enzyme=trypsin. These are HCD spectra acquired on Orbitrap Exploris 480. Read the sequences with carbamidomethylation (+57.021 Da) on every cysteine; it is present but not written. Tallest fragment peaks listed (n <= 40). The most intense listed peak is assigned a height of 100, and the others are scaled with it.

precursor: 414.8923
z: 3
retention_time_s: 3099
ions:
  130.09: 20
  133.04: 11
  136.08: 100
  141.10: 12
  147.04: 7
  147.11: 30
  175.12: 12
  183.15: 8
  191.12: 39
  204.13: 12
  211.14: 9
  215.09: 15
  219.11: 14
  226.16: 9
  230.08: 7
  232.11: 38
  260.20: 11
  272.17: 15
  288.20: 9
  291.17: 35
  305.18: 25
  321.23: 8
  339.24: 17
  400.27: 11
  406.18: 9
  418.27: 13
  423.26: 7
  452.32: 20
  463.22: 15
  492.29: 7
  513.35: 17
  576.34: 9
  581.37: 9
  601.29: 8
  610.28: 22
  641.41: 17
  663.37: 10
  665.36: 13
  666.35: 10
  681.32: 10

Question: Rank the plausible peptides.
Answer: CVGDGLQLKPR
Reliability: confident, 99%
Next best: n/a

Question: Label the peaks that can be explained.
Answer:
  175.12 y1 +R
  272.17 y2 +P
  400.27 y3 +K
  513.35 y4 +L
  641.41 y5 +Q
  492.29 y9^2
  133.04 a1
  232.11 a2

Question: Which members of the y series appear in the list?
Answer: y1, y2, y3, y4, y5 and y9.

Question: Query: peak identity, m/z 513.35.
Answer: The ion y4 accounts for m/z 513.35: the last 4 residues (LKPR), charge 1+.